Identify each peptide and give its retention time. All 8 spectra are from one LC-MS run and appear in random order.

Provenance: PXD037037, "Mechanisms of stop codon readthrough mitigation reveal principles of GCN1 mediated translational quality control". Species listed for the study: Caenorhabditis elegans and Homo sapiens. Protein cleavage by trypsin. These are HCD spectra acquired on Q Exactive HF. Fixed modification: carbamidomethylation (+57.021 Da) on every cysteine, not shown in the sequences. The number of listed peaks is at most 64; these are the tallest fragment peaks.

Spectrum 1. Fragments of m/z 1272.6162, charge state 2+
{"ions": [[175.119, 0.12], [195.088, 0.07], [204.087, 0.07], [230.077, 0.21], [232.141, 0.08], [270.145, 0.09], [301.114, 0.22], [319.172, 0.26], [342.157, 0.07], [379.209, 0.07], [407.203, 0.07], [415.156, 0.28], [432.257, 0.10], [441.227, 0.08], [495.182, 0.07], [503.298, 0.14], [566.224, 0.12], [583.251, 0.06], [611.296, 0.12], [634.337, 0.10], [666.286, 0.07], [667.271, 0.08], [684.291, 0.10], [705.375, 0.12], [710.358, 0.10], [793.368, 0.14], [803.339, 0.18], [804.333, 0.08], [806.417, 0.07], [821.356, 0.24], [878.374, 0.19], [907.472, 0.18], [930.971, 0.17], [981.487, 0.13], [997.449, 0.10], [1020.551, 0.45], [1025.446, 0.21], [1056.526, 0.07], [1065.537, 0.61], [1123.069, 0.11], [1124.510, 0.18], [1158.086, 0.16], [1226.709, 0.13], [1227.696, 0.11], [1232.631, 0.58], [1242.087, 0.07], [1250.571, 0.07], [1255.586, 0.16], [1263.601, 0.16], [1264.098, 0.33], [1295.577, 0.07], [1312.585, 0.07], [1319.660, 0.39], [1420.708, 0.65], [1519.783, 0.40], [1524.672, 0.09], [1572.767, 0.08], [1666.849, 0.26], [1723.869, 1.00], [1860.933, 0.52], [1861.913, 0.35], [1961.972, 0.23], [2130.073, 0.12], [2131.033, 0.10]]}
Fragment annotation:
- y1, 175.119
- y2, 232.141
- y3, 319.172
- y4, 432.257
- y5, 503.298
- y6, 634.337
- y7, 705.375
- y8, 806.417
- y9, 907.472
- y10, 1020.551
- y12, 1232.631
- y13, 1319.660
- y14, 1420.708
- y15, 1519.783
- y16, 1666.849
- y17, 1723.869
- y18, 1860.933
- y18^2, 930.971
- y19, 1961.972
- y19^2, 981.487
- y21, 2130.073
- y21^2, 1065.537
- y23^2, 1158.086
- b2, 230.077
- b3, 301.114
- b4, 415.156
- b6, 583.251
- b7, 684.291
- b8, 821.356
- b9, 878.374
- b10, 1025.446
- b11, 1124.510
- b13, 1312.585
- b15, 1524.672
- y21-H2O^2, 1056.526
- b5-NH3, 495.182
- b6-NH3, 566.224
- b7-H2O, 666.286
- b7-NH3, 667.271
- b8-H2O, 803.339
- b8-NH3, 804.333
- b13-NH3, 1295.577
- a10, 997.449
- precursor-H2O^2, 1263.601
- precursor-NH3^2, 1264.098
- internal-HG, 195.088
- internal-PAT, 270.145
- internal-HGF, 342.157
- internal-PATH, 407.203
- internal-HGFV, 441.227
- internal-PATHGF, 611.296
Interpretation: NDANPATHGFVTSPDITTAMAISGR
Certainty: 0.99
Other contenders: nothing close
tR = 125.5 min

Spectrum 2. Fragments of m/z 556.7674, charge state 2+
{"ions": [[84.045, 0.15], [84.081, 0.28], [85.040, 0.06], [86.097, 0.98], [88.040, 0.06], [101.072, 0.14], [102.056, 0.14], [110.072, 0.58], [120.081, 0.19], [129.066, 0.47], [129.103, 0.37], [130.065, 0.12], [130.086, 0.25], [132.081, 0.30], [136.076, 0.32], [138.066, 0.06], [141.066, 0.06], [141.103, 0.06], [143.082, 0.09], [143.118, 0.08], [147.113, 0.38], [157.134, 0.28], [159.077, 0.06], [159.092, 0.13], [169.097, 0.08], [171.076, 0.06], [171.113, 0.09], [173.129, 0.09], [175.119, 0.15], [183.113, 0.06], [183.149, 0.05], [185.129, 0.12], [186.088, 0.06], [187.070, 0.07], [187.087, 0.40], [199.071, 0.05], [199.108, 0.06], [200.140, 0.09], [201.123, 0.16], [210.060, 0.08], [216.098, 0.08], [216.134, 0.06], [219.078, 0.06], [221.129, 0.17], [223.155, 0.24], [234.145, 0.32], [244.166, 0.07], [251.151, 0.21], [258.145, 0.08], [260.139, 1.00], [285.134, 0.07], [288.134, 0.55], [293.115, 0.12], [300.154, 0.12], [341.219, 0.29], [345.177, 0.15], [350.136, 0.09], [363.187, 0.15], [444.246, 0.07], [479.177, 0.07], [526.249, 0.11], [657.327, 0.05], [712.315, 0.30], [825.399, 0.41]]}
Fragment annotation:
- y1, 147.113
- y2, 234.145
- y3, 363.187
- y4, 526.249
- y6, 712.315
- y7, 825.399
- b2, 288.134
- y1-H2O, 129.103
- y1-NH3, 130.086
- y2-H2O, 216.134
- y3-H2O, 345.177
- a2, 260.139
- internal-LG-CO, 143.118
- internal-GE-CO, 159.077
- internal-LG, 171.113
- internal-GE, 187.070
- internal-EY, 293.115
- internal-LGE, 300.154
- internal-GEY, 350.136
- internal-GEYE, 479.177
- Imm-E-H2O, 84.045
- Imm-K-NH3, 84.081
- Imm-L/I, 86.097
- Imm-E, 102.056
- Imm-Y, 136.076
- Imm-W, 159.092
Interpretation: TWLGEYESK
Certainty: 0.99
Other contenders: nothing close
tR = 73.5 min

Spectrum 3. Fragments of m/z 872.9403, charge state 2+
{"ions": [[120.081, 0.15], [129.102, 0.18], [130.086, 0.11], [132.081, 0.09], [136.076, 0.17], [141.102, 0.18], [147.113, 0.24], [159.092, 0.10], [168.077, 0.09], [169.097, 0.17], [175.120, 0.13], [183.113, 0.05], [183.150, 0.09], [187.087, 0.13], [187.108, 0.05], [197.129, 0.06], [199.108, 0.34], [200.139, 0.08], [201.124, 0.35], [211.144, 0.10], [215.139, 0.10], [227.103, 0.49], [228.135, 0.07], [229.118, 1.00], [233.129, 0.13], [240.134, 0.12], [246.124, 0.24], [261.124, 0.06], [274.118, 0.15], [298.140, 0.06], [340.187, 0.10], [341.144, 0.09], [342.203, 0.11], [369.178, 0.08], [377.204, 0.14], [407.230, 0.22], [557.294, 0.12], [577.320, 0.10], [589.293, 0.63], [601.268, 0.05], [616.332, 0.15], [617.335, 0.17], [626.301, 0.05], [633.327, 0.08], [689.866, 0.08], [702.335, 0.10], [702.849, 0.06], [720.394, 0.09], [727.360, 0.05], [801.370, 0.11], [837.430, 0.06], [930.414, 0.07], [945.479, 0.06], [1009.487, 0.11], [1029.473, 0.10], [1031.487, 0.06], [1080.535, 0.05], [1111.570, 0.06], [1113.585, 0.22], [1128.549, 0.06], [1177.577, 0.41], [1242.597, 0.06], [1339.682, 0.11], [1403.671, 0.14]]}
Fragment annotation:
- y1, 147.113
- y3, 377.204
- y5, 577.320
- y9, 1009.487
- y10, 1080.535
- y11, 1177.577
- y11^2, 589.293
- y13, 1403.671
- y13^2, 702.335
- b2, 229.118
- b3, 342.203
- y1-H2O, 129.102
- y1-NH3, 130.086
- y11-CH4SO, 1113.585
- y11-CH4SO^2, 557.294
- y13-CH4SO, 1339.682
- a2, 201.124
- internal-EPA, 298.140
- internal-ELP, 340.187
- internal-PAGD, 341.144
- internal-PAGDM[Oxidation]I, 601.268
Interpretation: VELPEPAGDM[Oxidation]ISITEK
Certainty: 0.99
Other contenders: nothing close
tR = 112.5 min

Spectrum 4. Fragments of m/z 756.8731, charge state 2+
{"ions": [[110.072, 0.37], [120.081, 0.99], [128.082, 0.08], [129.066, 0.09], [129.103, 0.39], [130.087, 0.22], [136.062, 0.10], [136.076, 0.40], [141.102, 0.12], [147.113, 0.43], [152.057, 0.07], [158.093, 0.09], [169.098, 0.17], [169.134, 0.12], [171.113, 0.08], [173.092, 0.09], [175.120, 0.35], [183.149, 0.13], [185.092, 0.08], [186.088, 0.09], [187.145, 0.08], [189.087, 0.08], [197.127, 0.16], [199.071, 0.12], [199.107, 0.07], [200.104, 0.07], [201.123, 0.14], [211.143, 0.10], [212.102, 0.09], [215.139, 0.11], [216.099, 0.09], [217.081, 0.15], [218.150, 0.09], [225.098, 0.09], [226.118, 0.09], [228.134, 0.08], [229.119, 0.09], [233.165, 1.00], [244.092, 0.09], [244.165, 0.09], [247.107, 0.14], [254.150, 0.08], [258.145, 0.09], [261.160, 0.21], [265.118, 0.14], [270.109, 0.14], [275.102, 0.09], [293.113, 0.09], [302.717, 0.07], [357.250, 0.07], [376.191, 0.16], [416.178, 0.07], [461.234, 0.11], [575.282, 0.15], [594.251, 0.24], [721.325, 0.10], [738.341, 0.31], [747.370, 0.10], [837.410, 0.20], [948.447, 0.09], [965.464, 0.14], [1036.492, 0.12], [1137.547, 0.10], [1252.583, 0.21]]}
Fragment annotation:
- y1, 147.113
- y2, 218.150
- y4, 461.234
- y5, 575.282
- y6, 738.341
- y7, 837.410
- y8, 965.464
- y9, 1036.492
- y10, 1137.547
- y11, 1252.583
- b2, 261.160
- b3, 376.191
- y1-H2O, 129.103
- y1-NH3, 130.087
- y2-NH3, 201.123
- y6-NH3, 721.325
- y8-NH3, 948.447
- a2, 233.165
- internal-TA, 173.092
- internal-DT-CO, 189.087
- internal-DT-H2O, 199.071
- internal-AQ, 200.104
- internal-NE-CO, 216.099
- internal-DT, 217.081
- internal-QV, 228.134
- internal-ID, 229.119
- internal-NE, 244.092
- internal-DTAQ, 416.178
- Imm-F, 120.081
- Imm-Y, 136.076
Interpretation: FIDTAQVYNNEAK
Certainty: 0.99
Other contenders: nothing close
tR = 74.7 min

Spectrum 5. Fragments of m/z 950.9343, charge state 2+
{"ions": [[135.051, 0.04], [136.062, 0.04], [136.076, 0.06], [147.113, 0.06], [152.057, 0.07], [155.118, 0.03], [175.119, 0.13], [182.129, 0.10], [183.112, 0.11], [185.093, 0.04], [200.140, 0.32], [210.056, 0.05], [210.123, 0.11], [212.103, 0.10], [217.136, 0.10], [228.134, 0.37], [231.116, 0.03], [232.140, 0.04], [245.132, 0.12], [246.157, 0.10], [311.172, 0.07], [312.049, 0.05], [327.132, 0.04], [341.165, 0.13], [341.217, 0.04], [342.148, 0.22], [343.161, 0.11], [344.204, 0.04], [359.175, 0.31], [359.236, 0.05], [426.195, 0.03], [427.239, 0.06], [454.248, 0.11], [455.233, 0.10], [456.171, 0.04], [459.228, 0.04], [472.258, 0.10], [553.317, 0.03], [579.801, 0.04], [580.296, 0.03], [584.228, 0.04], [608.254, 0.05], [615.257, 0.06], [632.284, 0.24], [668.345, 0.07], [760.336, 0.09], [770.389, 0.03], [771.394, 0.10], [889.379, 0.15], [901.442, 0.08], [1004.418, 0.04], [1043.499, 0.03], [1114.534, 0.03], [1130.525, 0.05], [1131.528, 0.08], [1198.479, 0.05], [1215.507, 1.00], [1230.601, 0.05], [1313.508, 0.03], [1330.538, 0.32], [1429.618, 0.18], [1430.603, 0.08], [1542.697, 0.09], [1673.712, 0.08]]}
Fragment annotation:
- y1, 175.119
- y2, 246.157
- y5, 632.284
- y6, 760.336
- y7, 889.379
- y8, 1004.418
- y10, 1215.507
- y10^2, 608.254
- y11, 1330.538
- y12, 1429.618
- y13, 1542.697
- y14, 1673.712
- b2, 228.134
- b3, 359.175
- b4, 472.258
- y5-NH3, 615.257
- y10-NH3, 1198.479
- y11-NH3, 1313.508
- b2-H2O, 210.123
- b3-H2O, 341.165
- b3-NH3, 342.148
- b4-H2O, 454.248
- b4-NH3, 455.233
- b5-H2O, 553.317
- b6-H2O, 668.345
- a2, 200.140
- internal-PN, 212.103
- internal-ML-CO, 217.136
- internal-VM, 231.116
- internal-ML, 245.132
- internal-DPN, 327.132
- internal-VDPN, 426.195
- internal-PNDE, 456.171
- internal-MLVD, 459.228
- internal-PNDEQ, 584.228
Interpretation: QVMLVDPNDEQPCEAR
Certainty: 0.99
Other contenders: nothing close
tR = 85.2 min

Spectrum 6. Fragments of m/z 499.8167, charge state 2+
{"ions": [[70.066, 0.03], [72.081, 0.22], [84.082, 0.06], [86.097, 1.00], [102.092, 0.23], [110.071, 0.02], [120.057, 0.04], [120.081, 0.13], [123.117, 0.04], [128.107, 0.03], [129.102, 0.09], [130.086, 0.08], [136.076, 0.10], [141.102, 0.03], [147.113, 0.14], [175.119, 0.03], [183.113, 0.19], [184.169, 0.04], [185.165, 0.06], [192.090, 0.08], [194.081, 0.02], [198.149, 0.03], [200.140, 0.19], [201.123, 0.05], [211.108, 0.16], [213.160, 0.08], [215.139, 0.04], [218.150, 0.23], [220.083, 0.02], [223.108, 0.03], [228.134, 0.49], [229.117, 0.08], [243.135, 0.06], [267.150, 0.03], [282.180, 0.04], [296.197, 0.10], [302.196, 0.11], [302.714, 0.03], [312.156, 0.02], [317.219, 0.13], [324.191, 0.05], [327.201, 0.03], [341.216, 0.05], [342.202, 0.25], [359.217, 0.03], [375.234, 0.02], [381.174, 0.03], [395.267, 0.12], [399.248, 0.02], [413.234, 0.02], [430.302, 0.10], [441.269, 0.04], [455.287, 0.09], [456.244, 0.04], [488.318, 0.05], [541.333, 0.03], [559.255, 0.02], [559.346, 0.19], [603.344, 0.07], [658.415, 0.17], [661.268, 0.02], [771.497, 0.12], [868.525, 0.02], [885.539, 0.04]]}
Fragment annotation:
- y1, 147.113
- y2, 218.150
- y3, 317.219
- y4, 430.302
- y5, 559.346
- y6, 658.415
- y7, 771.497
- y8, 885.539
- b2, 228.134
- b3, 341.216
- y1-H2O, 129.102
- y1-NH3, 130.086
- y2-NH3, 201.123
- y5-H2O, 541.333
- b2-NH3, 211.108
- b3-NH3, 324.191
- a2, 200.140
- internal-LV-CO, 185.165
- internal-LV, 213.160
- internal-EL-CO, 215.139
- internal-VE, 229.117
- internal-EL, 243.135
- internal-NLV, 327.201
- internal-LVE, 342.202
- internal-VELV, 441.269
- internal-LVEL, 455.287
- internal-NLVE, 456.244
- Imm-V, 72.081
- Imm-K-NH3, 84.082
- Imm-L/I, 86.097
Interpretation: LNLVELVAK
Certainty: 0.99
Other contenders: nothing close
tR = 132.3 min

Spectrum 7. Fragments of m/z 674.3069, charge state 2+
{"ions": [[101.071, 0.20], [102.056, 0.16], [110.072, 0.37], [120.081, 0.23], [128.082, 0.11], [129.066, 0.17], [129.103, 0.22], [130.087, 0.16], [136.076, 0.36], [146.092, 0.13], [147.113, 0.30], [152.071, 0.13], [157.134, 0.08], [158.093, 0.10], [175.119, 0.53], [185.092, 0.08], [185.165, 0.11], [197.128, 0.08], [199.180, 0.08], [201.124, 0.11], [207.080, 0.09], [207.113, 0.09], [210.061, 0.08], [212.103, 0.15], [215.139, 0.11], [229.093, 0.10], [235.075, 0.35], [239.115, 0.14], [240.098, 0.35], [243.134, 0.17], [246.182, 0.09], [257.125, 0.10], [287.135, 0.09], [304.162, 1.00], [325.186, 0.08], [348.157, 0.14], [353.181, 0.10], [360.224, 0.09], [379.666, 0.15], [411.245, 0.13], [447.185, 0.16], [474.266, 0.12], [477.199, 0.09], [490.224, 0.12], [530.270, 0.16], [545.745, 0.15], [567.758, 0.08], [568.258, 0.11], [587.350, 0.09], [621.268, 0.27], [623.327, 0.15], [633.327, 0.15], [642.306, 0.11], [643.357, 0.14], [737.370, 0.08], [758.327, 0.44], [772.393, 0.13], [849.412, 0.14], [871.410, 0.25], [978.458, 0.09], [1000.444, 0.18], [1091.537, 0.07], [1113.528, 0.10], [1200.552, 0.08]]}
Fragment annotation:
- y1, 175.119
- y2, 304.162
- y4, 490.224
- y5, 621.268
- y6, 758.327
- y6^2, 379.666
- y7, 871.410
- y8, 1000.444
- y9, 1113.528
- y10, 1200.552
- b2, 235.075
- b3, 348.157
- b4, 477.199
- y1-NH3, 158.093
- y2-NH3, 287.135
- a2, 207.080
- precursor-CH4SO^2, 642.306
- internal-SL, 201.124
- internal-LE-CO, 215.139
- internal-LE, 243.134
- Imm-E, 102.056
- Imm-H, 110.072
Interpretation: M[Oxidation]SLELHMADER
Certainty: 0.99
Other contenders: nothing close
Probable co-eluting peptide: QQLEDM[Oxidation]LNNVK, 2+, precursor 674.33. Ions: y1 147.113, y2 246.182, b2 257.125, y3 360.224, y4 474.266, y5 587.350, y7 849.412, y8 978.458, y9 1091.537
tR = 63.2 min

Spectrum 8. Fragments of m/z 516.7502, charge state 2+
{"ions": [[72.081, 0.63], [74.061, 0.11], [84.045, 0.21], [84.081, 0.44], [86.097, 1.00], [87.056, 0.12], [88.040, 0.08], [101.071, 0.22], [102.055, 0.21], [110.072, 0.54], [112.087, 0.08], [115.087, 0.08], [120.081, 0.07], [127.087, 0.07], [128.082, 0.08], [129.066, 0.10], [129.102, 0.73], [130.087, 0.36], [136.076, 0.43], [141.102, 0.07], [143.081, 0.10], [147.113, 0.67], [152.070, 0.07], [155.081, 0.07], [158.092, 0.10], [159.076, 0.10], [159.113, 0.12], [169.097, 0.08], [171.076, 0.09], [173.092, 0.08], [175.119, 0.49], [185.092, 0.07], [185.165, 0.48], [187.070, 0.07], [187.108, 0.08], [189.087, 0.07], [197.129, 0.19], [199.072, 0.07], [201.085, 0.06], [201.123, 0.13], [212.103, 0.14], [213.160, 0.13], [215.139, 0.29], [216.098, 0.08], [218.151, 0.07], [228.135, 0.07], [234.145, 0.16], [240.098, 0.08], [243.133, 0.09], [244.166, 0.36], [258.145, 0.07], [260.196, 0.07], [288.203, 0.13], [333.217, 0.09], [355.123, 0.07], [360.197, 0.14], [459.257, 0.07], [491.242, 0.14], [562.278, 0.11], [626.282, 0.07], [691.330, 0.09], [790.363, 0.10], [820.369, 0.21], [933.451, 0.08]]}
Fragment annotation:
- y1, 175.119
- y3, 360.197
- y4, 491.242
- y5, 562.278
- y7, 790.363
- b2, 243.133
- y1-NH3, 158.092
- a1, 102.055
- a2, 215.139
- Imm-E-H2O, 84.045
- Imm-L/I, 86.097
- Imm-N, 87.056
- Imm-R-NH3, 112.087
Interpretation: ELNNAMANR
Certainty: 0.98
Other contenders: nothing close
tR = 26.8 min